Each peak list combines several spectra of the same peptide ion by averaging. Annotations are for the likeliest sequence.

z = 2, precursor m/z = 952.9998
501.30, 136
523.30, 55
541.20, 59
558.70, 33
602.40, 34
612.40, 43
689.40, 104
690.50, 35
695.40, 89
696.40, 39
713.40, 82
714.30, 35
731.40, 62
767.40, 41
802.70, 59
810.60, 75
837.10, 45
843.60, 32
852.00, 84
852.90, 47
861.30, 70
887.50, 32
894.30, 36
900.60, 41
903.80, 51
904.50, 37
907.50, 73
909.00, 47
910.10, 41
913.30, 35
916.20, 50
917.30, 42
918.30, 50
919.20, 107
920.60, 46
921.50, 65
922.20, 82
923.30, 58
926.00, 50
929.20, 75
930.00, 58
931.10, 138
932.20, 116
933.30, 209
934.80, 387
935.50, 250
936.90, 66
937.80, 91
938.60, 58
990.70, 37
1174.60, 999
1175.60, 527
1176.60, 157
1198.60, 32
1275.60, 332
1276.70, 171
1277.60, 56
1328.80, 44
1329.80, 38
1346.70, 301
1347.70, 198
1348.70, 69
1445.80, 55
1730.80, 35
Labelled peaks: y4 at 501.30 | y5 at 602.40 | y6 at 689.40 | y11 at 1174.60 | y12 at 1275.60 | y13 at 1346.70 | y14 at 1445.80 | b8 at 731.40 | b18 at 1730.80 | y13-H2O at 1328.80 | y17-H2O^2+ at 852.00 | b6-H2O at 541.20 | b7-H2O at 612.40 | b8-H2O at 713.40 | b13-H2O at 1198.60 | a10 at 887.50 | y6 iso1 at 690.50 | b8-H2O iso1 at 714.30 | y11 iso1 at 1175.60 | y12 iso1 at 1276.70 | y13-H2O iso1 at 1329.80 | y13 iso1 at 1347.70
Putative peptide: SPTSSVATPSSTISTPTKR (prob. 99%)
Modified residues: none
Share of listed intensity explained: 51%
Bond coverage: 8 of 18
Organism: Rattus norvegicus
Residues whose order the peaks leave open: S1-S5, P9-I13, P16-K18

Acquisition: organism=Rattus norvegicus. Fragmentation was carried out by CID. Fragment m/z values are accurate only to about 0.5.